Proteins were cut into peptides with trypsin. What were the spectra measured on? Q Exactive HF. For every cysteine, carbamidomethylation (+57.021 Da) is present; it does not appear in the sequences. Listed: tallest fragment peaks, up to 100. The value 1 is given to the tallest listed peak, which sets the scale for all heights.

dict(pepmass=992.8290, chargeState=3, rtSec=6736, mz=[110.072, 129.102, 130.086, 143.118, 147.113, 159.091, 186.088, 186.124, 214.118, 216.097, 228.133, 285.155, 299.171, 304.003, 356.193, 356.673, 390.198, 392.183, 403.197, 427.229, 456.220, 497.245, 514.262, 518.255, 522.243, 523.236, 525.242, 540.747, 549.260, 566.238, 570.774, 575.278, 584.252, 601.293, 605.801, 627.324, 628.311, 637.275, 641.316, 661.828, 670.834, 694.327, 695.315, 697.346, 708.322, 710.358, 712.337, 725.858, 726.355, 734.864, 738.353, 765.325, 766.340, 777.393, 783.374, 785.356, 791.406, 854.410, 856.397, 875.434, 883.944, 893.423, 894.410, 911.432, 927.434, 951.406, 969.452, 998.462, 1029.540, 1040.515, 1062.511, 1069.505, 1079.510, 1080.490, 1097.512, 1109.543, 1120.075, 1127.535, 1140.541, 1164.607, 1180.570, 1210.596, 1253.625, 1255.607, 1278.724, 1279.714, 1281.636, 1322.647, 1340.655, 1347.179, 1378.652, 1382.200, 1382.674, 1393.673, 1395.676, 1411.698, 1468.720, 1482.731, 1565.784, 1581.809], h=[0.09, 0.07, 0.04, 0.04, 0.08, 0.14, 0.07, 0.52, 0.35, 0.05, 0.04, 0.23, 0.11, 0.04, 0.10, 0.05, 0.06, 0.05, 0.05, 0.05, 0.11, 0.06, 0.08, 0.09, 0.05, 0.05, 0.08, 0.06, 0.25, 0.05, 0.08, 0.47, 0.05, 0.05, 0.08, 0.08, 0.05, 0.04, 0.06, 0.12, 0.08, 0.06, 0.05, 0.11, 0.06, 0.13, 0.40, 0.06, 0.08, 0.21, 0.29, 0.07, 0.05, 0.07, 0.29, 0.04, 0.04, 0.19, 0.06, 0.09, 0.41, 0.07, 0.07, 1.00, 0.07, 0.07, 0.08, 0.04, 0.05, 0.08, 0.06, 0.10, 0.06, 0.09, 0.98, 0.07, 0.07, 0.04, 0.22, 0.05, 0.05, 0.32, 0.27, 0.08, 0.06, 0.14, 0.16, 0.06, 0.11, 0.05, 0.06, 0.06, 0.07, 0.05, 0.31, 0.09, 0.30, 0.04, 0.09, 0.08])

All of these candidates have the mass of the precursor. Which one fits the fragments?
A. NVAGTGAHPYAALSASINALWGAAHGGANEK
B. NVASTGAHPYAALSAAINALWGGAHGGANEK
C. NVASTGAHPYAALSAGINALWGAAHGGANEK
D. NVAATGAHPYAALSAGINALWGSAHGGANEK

Choose C, NVASTGAHPYAALSAGINALWGAAHGGANEK.

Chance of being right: 99%
Ions assigned: 110.072 H immonium, 129.102 y1-H2O, 130.086 y1-NH3, 147.113 y1, 159.091 W immonium, 186.088 int NA, 186.124 a2, 214.118 b2, 216.097 int SAG, 228.133 int IN, 285.155 b3, 299.171 int INA, 356.193 int AGIN, 356.673 y7 2+, 390.198 y3, 403.197 int PYAA, 456.220 y10 2+, 518.255 y5, 540.747 y11-NH3 2+, 549.260 y11 2+, 570.774 b12 2+, 575.278 y6, 601.293 b7, 605.801 y12 2+, 641.316 y13 2+, 661.828 b14-H2O 2+, 670.834 b14 2+, 694.327 y7-H2O, 695.315 y7-NH3, 697.346 b15-H2O 2+, 710.358 a8, 712.337 y7, 725.858 b16-H2O 2+, 726.355 b16-NH3 2+, 734.864 b16 2+, 738.353 b8, 766.340 y8-NH3, 783.374 y8, 791.406 b17 2+, 854.410 y9, 875.434 b19-NH3 2+, 883.944 b19 2+, 893.423 y10-H2O, 894.410 y10-NH3, 911.432 y10, 998.462 b10, 1069.505 b11, 1079.510 y11-H2O, 1080.490 y11-NH3, 1097.512 y11, 1120.075 y23 2+, 1140.541 b12, 1210.596 y12, 1253.625 b13, 1281.636 y13, 1322.647 b14-H2O, 1340.655 b14, 1378.652 y14-NH3, 1393.673 b15-H2O, 1395.676 y14, 1411.698 b15, 1468.720 b16, 1565.784 y16, 1581.809 b17